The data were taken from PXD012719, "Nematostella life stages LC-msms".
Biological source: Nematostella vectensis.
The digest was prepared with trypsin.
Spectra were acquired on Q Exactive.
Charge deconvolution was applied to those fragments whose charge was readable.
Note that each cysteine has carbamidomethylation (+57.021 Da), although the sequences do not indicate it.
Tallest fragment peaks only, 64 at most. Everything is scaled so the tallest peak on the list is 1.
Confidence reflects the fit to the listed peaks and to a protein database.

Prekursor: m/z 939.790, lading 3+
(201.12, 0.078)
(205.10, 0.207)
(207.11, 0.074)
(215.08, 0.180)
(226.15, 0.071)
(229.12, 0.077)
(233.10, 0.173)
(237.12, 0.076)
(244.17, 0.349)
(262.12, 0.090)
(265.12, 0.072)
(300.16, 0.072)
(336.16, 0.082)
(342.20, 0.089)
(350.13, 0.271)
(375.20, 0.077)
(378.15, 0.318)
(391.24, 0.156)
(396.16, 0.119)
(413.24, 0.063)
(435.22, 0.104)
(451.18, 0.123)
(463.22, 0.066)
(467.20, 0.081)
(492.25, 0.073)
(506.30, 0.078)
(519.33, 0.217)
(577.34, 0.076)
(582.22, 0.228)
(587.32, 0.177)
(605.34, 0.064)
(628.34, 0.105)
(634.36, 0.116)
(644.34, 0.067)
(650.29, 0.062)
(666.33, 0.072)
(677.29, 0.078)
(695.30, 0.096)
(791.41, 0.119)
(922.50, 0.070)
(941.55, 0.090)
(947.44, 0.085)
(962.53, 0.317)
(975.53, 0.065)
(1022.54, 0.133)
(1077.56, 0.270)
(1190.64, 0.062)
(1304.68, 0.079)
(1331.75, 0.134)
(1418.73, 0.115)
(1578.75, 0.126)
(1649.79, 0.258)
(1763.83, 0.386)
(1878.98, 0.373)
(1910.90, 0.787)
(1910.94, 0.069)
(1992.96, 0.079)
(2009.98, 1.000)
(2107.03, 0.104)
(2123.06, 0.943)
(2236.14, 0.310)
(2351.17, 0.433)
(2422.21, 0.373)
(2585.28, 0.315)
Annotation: y2+ 244.17 | y3+ 391.24 | y4+ 519.33 | y5+ 634.36 | y9+ 962.53 | y10+ 1077.56 | y11+ 1190.64 | y12+ 1304.68 | y13+ 1418.73 | y14+ 1578.75 | y15+ 1649.79 | y16+ 1763.83 | y17+ 1910.90 | y18+ 2009.98 | y19+ 2123.06 | y20+ 2236.14 | y21+ 2351.17 | y22+ 2422.21 | y23+ 2585.28 | b2+ 233.10 | b3+ 396.16 | b4+ 467.20 | b5+ 582.22 | b6+ 695.30 | y2-H2O+ 226.15 | y11-NH3++ 587.32 | y12-NH3++ 644.34 | y17-NH3++ 947.44 | y18-NH3+ 1992.96 | b2-H2O+ 215.08 | b3-H2O+ 378.15 | b6-H2O+ 677.29 | a2+ 205.10 | internal DI-CO 201.12 | internal DI 229.12 | internal TY-CO 237.12 | internal FN 262.12 | internal TY 265.12 | internal ADI 300.16 | internal TYA 336.16 | internal DII 342.20 | internal YAD 350.13 | internal ADII 413.24 | internal TYAD 451.18 | internal YADI 463.22
Hits:
1) MTYADIIVFNACNNLDSGALDKFPK (confident, 99%)
Modified residues: only the fixed ones | Formula: C125H193N31O39S2 | Calculated monoisotopic mass: 2816.3513 Da | Backbone bonds with an ion: 19 of 24 | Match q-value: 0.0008 | Protein's organism: Nematostella vectensis